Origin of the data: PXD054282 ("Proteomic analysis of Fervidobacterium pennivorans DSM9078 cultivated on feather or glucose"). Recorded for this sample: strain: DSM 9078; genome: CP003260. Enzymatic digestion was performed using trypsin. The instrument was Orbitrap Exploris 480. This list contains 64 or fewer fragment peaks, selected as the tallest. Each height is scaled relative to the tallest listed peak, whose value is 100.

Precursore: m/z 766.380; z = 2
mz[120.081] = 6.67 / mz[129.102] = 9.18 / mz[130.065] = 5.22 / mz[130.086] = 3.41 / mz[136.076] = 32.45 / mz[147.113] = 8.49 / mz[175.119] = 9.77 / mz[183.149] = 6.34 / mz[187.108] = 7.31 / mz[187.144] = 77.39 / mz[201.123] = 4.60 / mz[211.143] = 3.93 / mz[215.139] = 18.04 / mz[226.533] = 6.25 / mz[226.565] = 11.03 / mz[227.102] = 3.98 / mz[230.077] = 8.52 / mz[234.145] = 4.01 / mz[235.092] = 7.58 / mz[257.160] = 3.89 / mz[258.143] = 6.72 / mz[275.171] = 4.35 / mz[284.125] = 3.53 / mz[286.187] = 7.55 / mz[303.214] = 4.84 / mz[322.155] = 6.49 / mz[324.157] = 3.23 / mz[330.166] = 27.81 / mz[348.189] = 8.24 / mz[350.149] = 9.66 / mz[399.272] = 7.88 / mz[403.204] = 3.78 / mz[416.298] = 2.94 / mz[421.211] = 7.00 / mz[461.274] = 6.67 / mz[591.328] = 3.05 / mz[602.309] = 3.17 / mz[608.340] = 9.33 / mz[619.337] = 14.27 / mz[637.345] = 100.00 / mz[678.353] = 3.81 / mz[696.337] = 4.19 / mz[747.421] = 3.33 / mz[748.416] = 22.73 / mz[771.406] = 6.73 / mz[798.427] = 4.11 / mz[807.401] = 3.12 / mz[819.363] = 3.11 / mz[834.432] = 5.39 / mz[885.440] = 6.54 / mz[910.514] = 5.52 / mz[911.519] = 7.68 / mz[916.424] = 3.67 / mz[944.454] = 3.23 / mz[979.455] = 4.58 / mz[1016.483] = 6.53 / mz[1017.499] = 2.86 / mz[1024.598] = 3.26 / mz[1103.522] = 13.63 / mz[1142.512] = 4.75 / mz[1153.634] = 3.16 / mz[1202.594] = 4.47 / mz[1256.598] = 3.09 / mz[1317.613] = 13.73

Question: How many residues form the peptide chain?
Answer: 13 amino acid residues.

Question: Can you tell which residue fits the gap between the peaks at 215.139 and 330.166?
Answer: Subtraction gives 115.027, which matches the residue mass of aspartate (D) (115.027).

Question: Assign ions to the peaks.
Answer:
147.113 y1
234.145 y2
348.189 y3
461.274 y4
608.340 y5
771.406 y6
885.440 y7
1016.483 y8
1103.522 y9
1202.594 y10
1317.613 y11
215.139 b2
330.166 b3
129.102 y1-H2O
130.086 y1-NH3
187.144 a2
187.108 internal VS
120.081 imm F
136.076 imm Y

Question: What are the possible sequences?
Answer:
- TIDVSMNYFLNSK, 0.99